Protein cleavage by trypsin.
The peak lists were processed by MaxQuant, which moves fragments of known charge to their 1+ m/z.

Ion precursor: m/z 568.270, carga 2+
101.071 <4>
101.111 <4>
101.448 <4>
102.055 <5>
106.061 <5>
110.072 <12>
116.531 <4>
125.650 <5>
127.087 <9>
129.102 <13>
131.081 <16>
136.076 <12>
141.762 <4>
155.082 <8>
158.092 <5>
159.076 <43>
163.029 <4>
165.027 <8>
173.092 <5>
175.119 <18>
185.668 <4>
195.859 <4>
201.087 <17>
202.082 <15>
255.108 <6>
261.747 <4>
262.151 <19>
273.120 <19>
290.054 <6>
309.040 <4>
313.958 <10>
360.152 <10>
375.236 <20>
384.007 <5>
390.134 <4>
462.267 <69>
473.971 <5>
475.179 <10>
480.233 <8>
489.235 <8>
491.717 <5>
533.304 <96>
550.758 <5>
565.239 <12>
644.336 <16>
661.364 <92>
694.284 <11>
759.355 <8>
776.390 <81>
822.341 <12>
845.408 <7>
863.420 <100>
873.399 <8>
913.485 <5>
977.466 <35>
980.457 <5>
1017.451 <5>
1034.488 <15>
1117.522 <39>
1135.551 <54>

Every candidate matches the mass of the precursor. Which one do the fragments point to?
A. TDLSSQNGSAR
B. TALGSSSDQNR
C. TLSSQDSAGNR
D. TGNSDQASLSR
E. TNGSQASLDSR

D
Counting the matched b and y ions gives 2 for A, 3 for B, 2 for C, 15 for D and 8 for E.

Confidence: 99%
Explained peaks: 863.420 = y8, 533.304 = y5, 661.364 = y6, 776.390 = y7, 462.267 = y4, 159.076 = b2, 977.466 = y9, 375.236 = y3, 273.120 = b3, 262.151 = y2, 175.119 = y1, 131.081 = a2, 644.336 = y6-NH3, 1034.488 = y10, 202.082 = int NS, 475.179 = b5, 360.152 = b4, 489.235 = y9^2, 480.233 = y9-H2O^2, 845.408 = y8-H2O, 255.108 = b3-H2O, 158.092 = y1-NH3, 101.071 = Imm-Q